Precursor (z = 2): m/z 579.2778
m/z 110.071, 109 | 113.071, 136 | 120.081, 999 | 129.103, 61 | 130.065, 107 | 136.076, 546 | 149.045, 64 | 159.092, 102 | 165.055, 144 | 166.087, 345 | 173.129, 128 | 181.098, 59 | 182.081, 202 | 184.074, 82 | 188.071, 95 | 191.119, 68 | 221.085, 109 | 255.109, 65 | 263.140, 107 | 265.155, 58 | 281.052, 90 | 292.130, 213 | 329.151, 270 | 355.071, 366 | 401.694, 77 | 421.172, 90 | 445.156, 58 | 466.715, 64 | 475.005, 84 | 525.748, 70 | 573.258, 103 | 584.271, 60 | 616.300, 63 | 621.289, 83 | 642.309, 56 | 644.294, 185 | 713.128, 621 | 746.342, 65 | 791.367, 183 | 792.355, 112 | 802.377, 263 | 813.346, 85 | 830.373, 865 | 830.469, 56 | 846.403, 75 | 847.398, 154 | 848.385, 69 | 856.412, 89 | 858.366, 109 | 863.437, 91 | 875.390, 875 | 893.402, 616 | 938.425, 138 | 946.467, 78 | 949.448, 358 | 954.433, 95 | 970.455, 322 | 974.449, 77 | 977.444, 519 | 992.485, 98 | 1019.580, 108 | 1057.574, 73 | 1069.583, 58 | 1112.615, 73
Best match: YQESLGNTVF - 99%
Modified residues: none; Precursor mass error: +0.9 ppm; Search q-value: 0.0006; Taxon: Homo sapiens; Order taken from the database: Y1-Q2, S4-L5, G6-N7
Explained peaks: imm F 120.08 | imm Y 136.08 | y1 166.09 | y2 265.16 | b2 292.13 | b3 421.17 | b5 621.29 | b7 792.36 | b8-H2O 875.39 | b8 893.40

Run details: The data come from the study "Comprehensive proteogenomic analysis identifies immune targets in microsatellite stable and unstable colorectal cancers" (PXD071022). Species sampled: Homo sapiens. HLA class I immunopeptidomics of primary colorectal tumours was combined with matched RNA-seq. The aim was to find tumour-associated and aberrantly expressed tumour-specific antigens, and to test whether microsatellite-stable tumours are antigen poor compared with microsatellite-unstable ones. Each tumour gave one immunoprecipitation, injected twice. Sample conditions: material: primary tumor tissue (colon); clinical group: gastrointestinal stromal tumor; extract: HLA class I peptides (W6/32 immunoprecipitation). No protease was used to prepare these peptides. Spectra were acquired on Orbitrap Ascend.